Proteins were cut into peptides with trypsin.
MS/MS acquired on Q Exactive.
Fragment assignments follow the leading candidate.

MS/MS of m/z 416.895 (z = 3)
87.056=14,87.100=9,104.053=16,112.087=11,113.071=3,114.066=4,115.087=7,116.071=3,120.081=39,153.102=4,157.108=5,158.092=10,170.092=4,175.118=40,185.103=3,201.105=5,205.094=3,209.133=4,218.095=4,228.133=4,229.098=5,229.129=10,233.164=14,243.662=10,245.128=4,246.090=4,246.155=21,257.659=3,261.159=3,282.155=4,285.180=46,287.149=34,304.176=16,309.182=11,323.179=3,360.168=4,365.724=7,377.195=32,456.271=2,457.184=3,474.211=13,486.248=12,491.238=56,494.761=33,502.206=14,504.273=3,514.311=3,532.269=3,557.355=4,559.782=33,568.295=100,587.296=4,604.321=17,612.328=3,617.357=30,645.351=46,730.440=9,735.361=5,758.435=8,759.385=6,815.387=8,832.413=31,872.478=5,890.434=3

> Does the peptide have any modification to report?
No reportable modification.

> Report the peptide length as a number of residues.
10 residues long.

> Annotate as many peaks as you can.
175.12: y1 +R, 246.16: y2 +A, 377.20: y3 +M, 491.24: y4 +N, 604.32: y5 +L, 735.36: y6 +M, 832.41: y7 +P, 494.76: y8^2+ +R, 568.30: y9^2+ +F, 261.16: b2 +LF, 209.13: b3^2+ +R, 514.31: b4 +P, 257.66: b4^2+, 645.35: b5 +M, 323.18: b5^2+, 758.44: b6 +L, 872.48: b7 +N, 157.11: y1-18, 158.09: y1-17, 229.13: y2-17, 360.17: y3-17, 474.21: y4-17, 587.30: y5-17, 815.39: y7-17, 486.25: y8-17^2+, 559.78: y9-17^2+, 233.16: a2, 617.36: a5, 730.44: a6, 201.11: int PM-28, 218.10: int NM-28, 228.13: int LN, 229.10: int PM, 246.09: int NM, 304.18: int FR, 532.27: int FRPM, 87.06: imm(N), 104.05: imm(M), 112.09: imm(R-17), 120.08: imm(F)

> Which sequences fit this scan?
1) LFRPMLNMAR, probability 0.99

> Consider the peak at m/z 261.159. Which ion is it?
Ion: b2. m/z: 261.159. Corresponds to the first 2 residues (LF), charge 1+.

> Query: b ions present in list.
b2, b3, b4, b5, b6 and b7.

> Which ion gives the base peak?
The ion observed at m/z 568.295 is y9^2+. It represents the last 9 residues (FRPMLNMAR), charge 2+.

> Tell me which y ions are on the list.
y1, y2, y3, y4, y5, y6, y7, y8 and y9.